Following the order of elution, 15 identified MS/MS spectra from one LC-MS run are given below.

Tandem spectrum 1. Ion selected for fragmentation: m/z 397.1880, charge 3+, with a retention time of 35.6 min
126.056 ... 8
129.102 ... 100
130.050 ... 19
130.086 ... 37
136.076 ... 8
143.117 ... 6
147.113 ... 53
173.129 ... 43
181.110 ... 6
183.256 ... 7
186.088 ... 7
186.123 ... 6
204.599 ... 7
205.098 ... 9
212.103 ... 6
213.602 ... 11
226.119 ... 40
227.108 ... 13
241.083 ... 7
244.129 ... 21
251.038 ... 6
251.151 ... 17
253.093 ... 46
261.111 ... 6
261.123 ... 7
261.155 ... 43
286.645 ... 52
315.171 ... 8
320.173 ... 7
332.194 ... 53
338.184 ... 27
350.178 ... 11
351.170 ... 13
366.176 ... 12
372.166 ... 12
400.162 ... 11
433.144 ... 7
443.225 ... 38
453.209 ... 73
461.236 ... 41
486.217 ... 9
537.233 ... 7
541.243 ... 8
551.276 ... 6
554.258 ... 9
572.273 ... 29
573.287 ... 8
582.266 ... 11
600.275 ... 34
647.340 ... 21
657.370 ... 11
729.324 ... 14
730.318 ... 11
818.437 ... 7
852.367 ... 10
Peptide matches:
#1 SLHDFEEANK - near certain, 99%
Formula: C51H76N14O19; Taxon: Ramazzottius varieornatus
Fragment annotation: y1 147.113, y2 261.155, y3 332.194, y4 461.236, y7 852.367, b3 338.184, b4 453.209, b4++ 227.108, b5 600.275, b6 729.324, y1-H2O 129.102, y1-NH3 130.086, y2-NH3 244.129, y3-NH3 315.171, y4-H2O 443.225, y5-H2O 572.273, y8-H2O++ 486.217, b3-H2O 320.173, b5-H2O 582.266, a2 173.129, internal-AN 186.088, internal-LH 251.151, internal-HD 253.093, internal-LHD 366.176, internal-HDF 400.162

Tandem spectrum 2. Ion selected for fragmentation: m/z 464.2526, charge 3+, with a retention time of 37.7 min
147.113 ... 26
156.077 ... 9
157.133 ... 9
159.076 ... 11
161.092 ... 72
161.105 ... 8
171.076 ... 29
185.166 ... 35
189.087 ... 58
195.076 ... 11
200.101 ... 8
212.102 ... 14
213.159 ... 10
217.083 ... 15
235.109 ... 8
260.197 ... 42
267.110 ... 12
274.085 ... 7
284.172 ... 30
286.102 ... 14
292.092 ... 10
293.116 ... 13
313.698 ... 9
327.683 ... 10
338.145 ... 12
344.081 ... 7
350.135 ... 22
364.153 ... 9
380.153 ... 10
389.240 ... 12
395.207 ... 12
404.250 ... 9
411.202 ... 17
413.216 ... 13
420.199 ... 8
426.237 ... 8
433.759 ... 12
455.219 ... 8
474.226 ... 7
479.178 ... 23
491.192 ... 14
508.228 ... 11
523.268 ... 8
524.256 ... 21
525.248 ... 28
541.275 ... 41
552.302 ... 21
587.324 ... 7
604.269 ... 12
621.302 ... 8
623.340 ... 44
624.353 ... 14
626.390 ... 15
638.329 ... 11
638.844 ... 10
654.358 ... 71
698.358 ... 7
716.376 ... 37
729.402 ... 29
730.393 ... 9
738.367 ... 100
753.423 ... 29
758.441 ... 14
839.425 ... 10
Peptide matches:
#1 NPNAQIVIQEHK - near certain, 99%
Formula: C60H99N19O19; Taxon: Ramazzottius varieornatus
Fragment annotation: y1 147.113, y2 284.172, y3 413.216, y4 541.275, y5 654.358, y5++ 327.683, y6 753.423, y7++ 433.759, y11+++ 426.237, b2 212.102, b5 525.248, b6 638.329, y3-H2O 395.207, y4-H2O 523.268, b2-NH3 195.076, b4-NH3 380.153, b6-NH3 621.302, internal-PNAQ 411.202

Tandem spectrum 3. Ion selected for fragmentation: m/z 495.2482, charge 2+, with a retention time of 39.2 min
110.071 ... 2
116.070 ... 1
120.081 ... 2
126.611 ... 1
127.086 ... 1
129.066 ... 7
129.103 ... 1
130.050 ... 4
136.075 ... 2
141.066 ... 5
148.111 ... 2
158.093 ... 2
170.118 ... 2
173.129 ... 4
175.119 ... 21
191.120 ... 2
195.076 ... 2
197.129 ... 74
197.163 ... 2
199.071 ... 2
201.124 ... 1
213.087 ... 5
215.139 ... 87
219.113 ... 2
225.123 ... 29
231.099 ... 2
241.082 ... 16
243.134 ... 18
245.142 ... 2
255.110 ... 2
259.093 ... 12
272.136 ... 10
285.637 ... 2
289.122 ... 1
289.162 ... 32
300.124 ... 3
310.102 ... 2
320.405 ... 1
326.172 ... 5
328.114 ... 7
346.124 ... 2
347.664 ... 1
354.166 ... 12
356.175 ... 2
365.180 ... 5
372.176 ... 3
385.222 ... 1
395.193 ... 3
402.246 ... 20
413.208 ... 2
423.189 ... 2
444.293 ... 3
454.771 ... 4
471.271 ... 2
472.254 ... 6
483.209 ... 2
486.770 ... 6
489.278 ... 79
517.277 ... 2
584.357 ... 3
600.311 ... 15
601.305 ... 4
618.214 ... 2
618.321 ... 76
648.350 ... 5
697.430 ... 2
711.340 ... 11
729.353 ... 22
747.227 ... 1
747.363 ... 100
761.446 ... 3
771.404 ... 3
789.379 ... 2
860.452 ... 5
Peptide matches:
#1 ELEESLNR - near certain, 99%
Formula: C40H68N12O17
Fragment annotation: y1 175.119, y2 289.162, y3 402.246, y4 489.278, y4++ 245.142, y5 618.321, y6 747.363, y7 860.452, b2 243.134, b3 372.176, y1-NH3 158.093, y2-NH3 272.136, y3-NH3 385.222, y4-H2O 471.271, y4-NH3 472.254, y5-H2O 600.311, y6-H2O 729.353, y6-H2O++ 365.180, b2-H2O 225.123, b3-H2O 354.166, b4-H2O 483.209, a2 215.139, internal-SL-CO 173.129, internal-SL 201.124, internal-EE-CO 231.099, internal-EE-H2O 241.082, internal-EE 259.093, internal-EES-H2O 328.114, internal-EES 346.124

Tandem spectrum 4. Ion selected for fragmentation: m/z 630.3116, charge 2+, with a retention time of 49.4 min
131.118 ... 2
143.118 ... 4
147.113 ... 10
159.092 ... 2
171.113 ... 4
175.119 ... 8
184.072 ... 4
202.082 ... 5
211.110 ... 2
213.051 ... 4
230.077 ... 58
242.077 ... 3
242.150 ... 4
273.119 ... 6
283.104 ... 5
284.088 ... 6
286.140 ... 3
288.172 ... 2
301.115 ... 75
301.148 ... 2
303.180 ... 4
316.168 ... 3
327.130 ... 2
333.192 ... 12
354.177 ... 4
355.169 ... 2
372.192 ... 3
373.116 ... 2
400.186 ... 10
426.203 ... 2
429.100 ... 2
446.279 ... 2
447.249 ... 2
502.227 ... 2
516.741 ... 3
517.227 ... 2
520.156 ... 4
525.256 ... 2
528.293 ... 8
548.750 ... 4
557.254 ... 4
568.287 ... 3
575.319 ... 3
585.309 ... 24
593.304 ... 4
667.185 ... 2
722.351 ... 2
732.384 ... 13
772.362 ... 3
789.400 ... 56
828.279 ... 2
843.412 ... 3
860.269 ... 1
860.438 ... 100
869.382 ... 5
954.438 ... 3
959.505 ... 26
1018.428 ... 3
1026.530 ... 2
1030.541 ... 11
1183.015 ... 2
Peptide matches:
#1 NDAVAGFGPQQR - near certain, 99%
Formula: C53H82N18O18; Taxon: Ramazzottius varieornatus
Fragment annotation: y1 175.119, y2 303.180, y4 528.293, y5 585.309, y6 732.384, y7 789.400, y8 860.438, y9 959.505, y10 1030.541, b2 230.077, b3 301.115, b4 400.186, y5-NH3 568.287, y7-NH3 772.362, y8-NH3 843.412, b2-NH3 213.051, b3-H2O 283.104, b3-NH3 284.088, a2 202.082, a3 273.119, internal-AV-CO 143.118, internal-AV 171.113, internal-AVA 242.150, internal-DAV 286.140, internal-PQQ 354.177

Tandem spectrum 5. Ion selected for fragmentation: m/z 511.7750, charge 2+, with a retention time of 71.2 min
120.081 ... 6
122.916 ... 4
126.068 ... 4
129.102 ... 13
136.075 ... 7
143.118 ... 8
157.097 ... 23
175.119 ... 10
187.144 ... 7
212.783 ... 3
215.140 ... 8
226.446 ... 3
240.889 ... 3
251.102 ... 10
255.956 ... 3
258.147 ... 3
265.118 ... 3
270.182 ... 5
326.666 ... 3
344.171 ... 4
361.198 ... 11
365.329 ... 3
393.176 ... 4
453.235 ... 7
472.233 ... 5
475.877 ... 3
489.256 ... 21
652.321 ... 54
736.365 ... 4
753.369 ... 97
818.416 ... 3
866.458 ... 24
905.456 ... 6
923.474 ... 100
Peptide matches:
#1 VGLTYQWR - near certain, 99%
Formula: C48H71N13O12; Taxon: Ramazzottius varieornatus
Fragment annotation: y1 175.119, y2 361.198, y3 489.256, y4 652.321, y4++ 326.666, y5 753.369, y6 866.458, y7 923.474, b2 157.097, b3 270.182, y2-NH3 344.171, y3-NH3 472.233, y7-H2O 905.456, y7-H2O++ 453.235, a2 129.102, internal-LT-CO 187.144, internal-LT 215.140, internal-TY 265.118, internal-TYQ 393.176, imm(Y) 136.075

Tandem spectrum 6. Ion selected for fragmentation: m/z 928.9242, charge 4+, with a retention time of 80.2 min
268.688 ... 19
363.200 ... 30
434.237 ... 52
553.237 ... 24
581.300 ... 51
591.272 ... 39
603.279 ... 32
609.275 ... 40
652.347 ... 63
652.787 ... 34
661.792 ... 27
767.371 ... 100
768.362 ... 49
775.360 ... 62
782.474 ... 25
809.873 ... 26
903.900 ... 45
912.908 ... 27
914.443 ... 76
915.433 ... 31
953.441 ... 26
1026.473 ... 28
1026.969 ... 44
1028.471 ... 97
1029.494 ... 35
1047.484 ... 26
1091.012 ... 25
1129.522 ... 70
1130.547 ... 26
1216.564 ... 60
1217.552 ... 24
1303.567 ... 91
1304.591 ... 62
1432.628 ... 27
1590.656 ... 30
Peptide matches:
#1 VDNLHHDM(ox)GSLSLNSTSVQAGTESSTNFDAFASTR - very likely, 90%
Formula: C153H238N46O60S; Taxon: Ramazzottius varieornatus
Fragment annotation: y3 363.200, y4 434.237, y5 581.300, y6 652.347, y7 767.371, y8 914.443, y9 1028.471, y10 1129.522, y11 1216.564, y12 1303.567, y13 1432.628, b12++ 661.792, b14++ 775.360, b17++ 912.908, b19++ 1026.473, b11-H2O 1217.552, b11-H2O++ 609.275, b12-H2O 1304.591, b12-H2O++ 652.787, b15-H2O++ 809.873, b17-H2O++ 903.900, b18-H2O++ 953.441, b19++ 13C 1026.969

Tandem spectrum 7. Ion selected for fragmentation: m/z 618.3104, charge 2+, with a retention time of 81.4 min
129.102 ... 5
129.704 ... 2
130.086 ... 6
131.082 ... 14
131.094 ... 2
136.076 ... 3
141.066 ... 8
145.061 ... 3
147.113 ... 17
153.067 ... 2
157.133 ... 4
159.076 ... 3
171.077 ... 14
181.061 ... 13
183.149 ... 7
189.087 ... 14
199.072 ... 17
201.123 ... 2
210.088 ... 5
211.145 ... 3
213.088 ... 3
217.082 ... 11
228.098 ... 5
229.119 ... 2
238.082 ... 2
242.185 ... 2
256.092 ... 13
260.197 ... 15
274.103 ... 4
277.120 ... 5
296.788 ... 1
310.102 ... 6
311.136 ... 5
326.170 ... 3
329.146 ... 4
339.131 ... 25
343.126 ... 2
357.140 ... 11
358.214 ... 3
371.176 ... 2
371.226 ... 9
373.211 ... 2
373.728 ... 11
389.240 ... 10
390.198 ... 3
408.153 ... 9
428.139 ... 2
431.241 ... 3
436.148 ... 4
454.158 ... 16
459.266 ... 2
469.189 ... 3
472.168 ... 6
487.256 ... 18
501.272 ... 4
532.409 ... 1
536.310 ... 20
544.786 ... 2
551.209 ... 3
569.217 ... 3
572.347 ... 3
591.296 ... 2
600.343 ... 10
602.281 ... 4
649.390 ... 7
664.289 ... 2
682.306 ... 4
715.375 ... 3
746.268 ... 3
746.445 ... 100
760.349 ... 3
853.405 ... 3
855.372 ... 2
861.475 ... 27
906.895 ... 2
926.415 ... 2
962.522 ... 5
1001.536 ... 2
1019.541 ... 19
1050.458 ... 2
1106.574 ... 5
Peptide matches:
#1 ESGTDPLFEIK - near certain, 99%
Formula: C55H86N12O20; Taxon: Ramazzottius varieornatus
Fragment annotation: y1 147.113, y2 260.197, y3 389.240, y4 536.310, y5 649.390, y6 746.445, y6++ 373.728, y7 861.475, y7++ 431.241, y8 962.522, y9 1019.541, y10 1106.574, b2 217.082, b3 274.103, y1-H2O 129.102, y1-NH3 130.086, y2-H2O 242.185, y3-H2O 371.226, y9-H2O 1001.536, y9-H2O++ 501.272, y10-H2O++ 544.786, b2-H2O 199.072, b3-H2O 256.092, b4-H2O 357.140, b5-H2O 472.168, b6-H2O 569.217, b7-H2O 682.306, a2 189.087, internal-GT-CO 131.082, internal-GT-H2O 141.066, internal-SG 145.061, internal-GT 159.076, internal-PL-CO 183.149, internal-PL 211.145, internal-DP 213.088, internal-FE 277.120, internal-DPL 326.170, internal-PLF 358.214, internal-PLFE 487.256, internal-PLFEI 600.343

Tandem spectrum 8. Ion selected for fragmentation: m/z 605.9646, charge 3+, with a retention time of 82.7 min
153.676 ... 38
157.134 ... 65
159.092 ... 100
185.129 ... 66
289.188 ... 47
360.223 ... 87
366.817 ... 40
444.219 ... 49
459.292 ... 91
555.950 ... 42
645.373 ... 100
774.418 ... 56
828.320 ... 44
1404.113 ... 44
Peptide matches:
#1 LAEELENDQEWVAAAK - very likely, 90%
Formula: C79H122N20O29; Taxon: Ramazzottius varieornatus
Fragment annotation: y3 289.188, y4 360.223, y5 459.292, y6 645.373, y7 774.418, b2 185.129, a2 157.134, imm(W) 159.092

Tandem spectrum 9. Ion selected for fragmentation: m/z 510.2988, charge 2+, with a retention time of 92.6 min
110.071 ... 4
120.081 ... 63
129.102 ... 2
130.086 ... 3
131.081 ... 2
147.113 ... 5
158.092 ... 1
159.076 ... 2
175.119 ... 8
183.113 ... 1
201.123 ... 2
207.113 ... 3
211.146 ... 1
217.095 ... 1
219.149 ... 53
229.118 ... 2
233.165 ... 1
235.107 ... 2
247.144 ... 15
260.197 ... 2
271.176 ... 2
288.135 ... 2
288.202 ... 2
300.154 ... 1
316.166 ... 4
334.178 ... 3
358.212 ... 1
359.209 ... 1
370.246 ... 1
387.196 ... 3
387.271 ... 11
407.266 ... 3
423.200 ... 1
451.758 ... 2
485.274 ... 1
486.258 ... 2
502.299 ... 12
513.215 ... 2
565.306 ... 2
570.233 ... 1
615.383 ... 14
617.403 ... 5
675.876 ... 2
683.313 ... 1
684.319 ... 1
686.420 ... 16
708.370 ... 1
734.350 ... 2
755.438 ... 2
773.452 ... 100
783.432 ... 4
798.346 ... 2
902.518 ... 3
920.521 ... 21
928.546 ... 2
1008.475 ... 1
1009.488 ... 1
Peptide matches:
#1 VFSALDVLR - near certain, 99%
Formula: C47H78N12O13
Fragment annotation: y1 175.119, y2 288.202, y3 387.271, y4 502.299, y5 615.383, y6 686.420, y7 773.452, y8 920.521, b2 247.144, b3 334.178, y1-NH3 158.092, y2-NH3 271.176, y3-NH3 370.246, y4-NH3 485.274, y7-H2O 755.438, y8-H2O 902.518, y8-H2O++ 451.758, b3-H2O 316.166, a2 219.149, internal-SA-CO 131.081, internal-SA 159.076, internal-LD-CO 201.123, internal-FS-CO 207.113, internal-FS-H2O 217.095, internal-LD 229.118, internal-FS 235.107, internal-ALD 300.154, imm(F) 120.081

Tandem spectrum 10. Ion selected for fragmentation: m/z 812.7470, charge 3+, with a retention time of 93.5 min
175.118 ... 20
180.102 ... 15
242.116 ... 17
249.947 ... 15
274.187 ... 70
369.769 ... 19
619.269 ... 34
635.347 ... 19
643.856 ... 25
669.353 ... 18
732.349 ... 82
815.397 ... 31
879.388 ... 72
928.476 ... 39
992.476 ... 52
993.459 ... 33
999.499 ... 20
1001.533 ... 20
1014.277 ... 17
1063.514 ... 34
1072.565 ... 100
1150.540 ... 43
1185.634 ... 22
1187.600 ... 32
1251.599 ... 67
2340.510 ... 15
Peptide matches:
#1 KITISGESAGGALTSALM(ox)LDDDVR - very likely, 90%
Formula: C101H174N28O39S; Taxon: Ramazzottius varieornatus
Fragment annotation: y1 175.118, y2 274.187, y5 619.269, y6 732.349, y7 879.388, y8 992.476, y9 1063.514, y10 1150.540, y11 1251.599, b11 1001.533, b12 1072.565, b13 1185.634, b14++ 643.856, y8-CH4SO 928.476, b14-NH3++ 635.347

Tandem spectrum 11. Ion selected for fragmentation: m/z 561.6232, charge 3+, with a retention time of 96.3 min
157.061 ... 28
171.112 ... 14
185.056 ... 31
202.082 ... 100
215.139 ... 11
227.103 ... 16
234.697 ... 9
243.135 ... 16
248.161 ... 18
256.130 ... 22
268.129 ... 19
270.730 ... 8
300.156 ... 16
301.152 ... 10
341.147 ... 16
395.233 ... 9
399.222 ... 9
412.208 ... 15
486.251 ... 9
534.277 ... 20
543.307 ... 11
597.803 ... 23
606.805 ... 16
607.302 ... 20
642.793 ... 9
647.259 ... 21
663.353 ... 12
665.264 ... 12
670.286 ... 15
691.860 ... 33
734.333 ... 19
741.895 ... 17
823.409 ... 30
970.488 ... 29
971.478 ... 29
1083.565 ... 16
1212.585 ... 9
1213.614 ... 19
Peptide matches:
#1 SNVGIELFHQYFTK - near certain, 99%
Formula: C79H115N19O22; Taxon: Ramazzottius varieornatus
Fragment annotation: y2 248.161, y3 395.233, y6 823.409, y6++ 412.208, y7 970.488, y8 1083.565, y9 1212.585, y9++ 606.805, y10++ 663.353, y11++ 691.860, b2 202.082, b3 301.152, y9-H2O++ 597.803, b2-NH3 185.056, b4-NH3 341.147, internal-GI 171.112, internal-IE-CO 215.139, internal-IE 243.135, internal-GIE 300.156, internal-VGIE 399.222, y9++ 13C 607.302

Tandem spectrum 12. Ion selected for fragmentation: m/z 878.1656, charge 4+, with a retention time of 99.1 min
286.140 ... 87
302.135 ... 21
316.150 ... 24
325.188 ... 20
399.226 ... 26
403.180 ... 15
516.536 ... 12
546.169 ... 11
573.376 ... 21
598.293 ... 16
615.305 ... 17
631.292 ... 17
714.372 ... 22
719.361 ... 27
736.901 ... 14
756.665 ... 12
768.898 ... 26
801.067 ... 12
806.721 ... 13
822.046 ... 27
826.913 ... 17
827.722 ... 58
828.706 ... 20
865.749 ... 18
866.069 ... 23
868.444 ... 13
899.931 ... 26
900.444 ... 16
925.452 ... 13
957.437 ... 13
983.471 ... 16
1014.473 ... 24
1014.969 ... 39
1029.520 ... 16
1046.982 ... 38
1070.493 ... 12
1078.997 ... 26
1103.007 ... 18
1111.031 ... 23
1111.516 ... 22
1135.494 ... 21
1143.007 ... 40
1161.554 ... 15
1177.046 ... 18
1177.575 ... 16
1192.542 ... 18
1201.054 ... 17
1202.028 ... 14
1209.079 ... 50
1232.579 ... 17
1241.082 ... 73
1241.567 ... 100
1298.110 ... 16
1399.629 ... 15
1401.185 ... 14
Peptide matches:
#1 DVALSEVSDLPVQENDM(ox)DVGRPEYM(ox)DTILAR - very likely, 90%
Formula: C147H237N39O56S2; Taxon: Ramazzottius varieornatus
Fragment annotation: y5 573.376, y12++ 719.361, y13++ 768.898, y15++ 899.931, y16++ 957.437, y17++ 1014.473, y18++ 1078.997, y19++ 1143.007, y20++ 1192.542, y21++ 1241.082, y21+++ 827.722, b3 286.140, b4 399.226, b6 615.305, b7 714.372, b10 1029.520, y13-CH4SO++ 736.901, y16-CH4SO++ 925.452, y18-NH3++ 1070.493, y21-CH4SO++ 1209.079, y21-NH3++ 1232.579, internal-VSD 302.135, internal-SEV 316.150, internal-PVQ 325.188, y17++ 13C 1014.969

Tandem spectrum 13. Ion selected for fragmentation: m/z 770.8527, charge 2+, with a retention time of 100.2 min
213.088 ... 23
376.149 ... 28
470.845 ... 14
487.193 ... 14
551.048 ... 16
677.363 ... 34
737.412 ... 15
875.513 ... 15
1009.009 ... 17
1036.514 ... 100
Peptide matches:
#1 DPYEPFDYPELR - very likely, 90%
Formula: C72H97N15O23; Taxon: Ramazzottius varieornatus
Fragment annotation: y5 677.363, y8 1036.514, b2 213.088, b3 376.149

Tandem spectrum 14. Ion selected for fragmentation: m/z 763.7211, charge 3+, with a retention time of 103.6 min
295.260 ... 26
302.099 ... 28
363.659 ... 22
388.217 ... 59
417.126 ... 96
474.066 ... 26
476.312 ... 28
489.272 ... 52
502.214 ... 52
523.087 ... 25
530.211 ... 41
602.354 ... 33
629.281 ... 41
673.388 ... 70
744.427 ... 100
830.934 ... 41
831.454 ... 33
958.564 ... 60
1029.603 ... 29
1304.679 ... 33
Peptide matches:
#1 DGEDIVPTSASTSATLAALTGPSK - very likely, 90%
Formula: C96H161N25O39; Taxon: Ramazzottius varieornatus
Fragment annotation: y4 388.217, y5 489.272, y6 602.354, y7 673.388, y8 744.427, y10 958.564, y11 1029.603, y18++ 830.934, b3 302.099, b4 417.126, b5 530.211, b6 629.281, a5 502.214

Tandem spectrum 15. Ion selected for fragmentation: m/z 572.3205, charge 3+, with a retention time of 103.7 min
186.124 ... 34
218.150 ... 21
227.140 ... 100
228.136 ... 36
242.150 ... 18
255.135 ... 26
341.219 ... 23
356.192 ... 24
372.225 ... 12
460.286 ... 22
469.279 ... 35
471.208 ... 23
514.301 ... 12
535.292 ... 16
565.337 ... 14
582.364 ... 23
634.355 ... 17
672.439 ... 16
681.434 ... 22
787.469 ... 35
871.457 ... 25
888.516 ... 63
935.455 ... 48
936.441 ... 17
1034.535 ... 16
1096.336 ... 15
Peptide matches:
#1 INLQIVVGDEVM(ox)AVAK - near certain, 99%
Formula: C75H131N19O24S; Taxon: Ramazzottius varieornatus
Fragment annotation: y2 218.150, y5 535.292, y9 935.455, b2 228.136, b3 341.219, b4 469.279, b5 582.364, b6 681.434, y9-CH4SO 871.457, b5-NH3 565.337, internal-AVA 242.150, internal-NLQ 356.192

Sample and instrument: The study covers Ramazzottius varieornatus and Hypsibius exemplaris. Two tardigrade species with different desiccation tolerance were compared by proteomics of their isolated storage cells, aiming to identify protein differences that could explain the tolerance disparity. Storage cells were isolated from starved adult animals of each species. Conditions of this sample: material: storage cells; treatment: starved 48 h. Digestion of the proteins employed trypsin. Measured on Orbitrap Exploris 480 (HCD).